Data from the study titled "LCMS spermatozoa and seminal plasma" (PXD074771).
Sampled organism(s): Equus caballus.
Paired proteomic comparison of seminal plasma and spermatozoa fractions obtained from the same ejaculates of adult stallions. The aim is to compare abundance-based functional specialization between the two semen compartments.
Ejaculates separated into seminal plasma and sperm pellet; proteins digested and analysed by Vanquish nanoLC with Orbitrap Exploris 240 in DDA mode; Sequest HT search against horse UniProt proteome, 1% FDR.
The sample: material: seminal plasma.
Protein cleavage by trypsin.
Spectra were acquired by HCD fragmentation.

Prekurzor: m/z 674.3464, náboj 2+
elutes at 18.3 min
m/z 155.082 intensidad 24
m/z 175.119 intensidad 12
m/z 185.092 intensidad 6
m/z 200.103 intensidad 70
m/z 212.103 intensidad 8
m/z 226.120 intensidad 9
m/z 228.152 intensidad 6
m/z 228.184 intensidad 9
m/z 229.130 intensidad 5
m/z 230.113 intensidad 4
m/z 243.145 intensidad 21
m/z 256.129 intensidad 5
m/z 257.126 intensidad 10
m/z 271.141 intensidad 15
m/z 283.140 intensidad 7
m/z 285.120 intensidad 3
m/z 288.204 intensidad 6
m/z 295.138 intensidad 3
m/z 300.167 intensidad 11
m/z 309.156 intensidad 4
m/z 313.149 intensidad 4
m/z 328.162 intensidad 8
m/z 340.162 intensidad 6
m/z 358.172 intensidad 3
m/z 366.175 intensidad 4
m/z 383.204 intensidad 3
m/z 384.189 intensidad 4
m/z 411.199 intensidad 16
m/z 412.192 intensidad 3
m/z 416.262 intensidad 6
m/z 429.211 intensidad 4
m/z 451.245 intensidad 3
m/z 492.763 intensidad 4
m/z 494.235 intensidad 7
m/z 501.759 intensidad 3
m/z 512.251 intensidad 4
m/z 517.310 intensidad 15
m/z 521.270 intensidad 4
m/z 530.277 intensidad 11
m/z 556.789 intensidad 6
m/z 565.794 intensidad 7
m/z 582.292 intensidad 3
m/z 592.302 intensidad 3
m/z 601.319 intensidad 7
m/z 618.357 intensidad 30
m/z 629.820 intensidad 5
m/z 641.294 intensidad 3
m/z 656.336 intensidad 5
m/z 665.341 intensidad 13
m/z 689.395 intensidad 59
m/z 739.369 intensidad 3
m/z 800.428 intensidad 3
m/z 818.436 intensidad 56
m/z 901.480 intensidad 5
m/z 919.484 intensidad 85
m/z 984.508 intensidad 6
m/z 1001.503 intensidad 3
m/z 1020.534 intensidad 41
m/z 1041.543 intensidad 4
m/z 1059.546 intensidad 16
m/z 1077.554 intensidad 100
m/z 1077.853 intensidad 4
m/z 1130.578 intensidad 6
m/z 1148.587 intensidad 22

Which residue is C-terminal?
R, arginine.

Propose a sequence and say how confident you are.
AGAAGTTEATTQLR (99%)

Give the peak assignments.
1077.554 [y10]; 919.484 [y8]; 200.103 [b3]; 689.395 [y6]; 818.436 [y7]; 1020.534 [y9]; 618.357 [y5]; 1148.587 [y11]; 243.145 [a4]; 411.199 [b6-H2O]; 1059.546 [y10-H2O]; 271.141 [b4]; 517.310 [y4]; 665.341 [precursor-H2O^2+]; 175.119 [y1]; 300.167 [a5]; 530.277 [y10-H2O^2+]; 257.126 [internal GAAG]; 212.103 [internal TQ-H2O]; 328.162 [b5]; 565.794 [y11-H2O^2+]; 1130.578 [y11-H2O]; 416.262 [y3]; 288.204 [y2]; 629.820 [y13-H2O^2+]; 901.480 [y8-H2O]; 512.251 [b7-H2O]; 429.211 [b6]; 230.113 [internal TQ]; 641.294 [b8-H2O]; 451.245 [y8-H2O^2+]; 800.428 [y7-H2O]

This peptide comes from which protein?
Basal cell adhesion molecule (BCAM, A0A9L0SUV9), residues 148 to 161.

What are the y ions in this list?
y1, y2, y3, y4, y5, y6, y7, y8, y9, y10 and y11.

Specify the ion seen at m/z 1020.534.
m/z 1020.534 is assigned as y9, that is, the last 9 residues (TTEATTQLR), charge 1+.

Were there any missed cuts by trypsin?
It has none.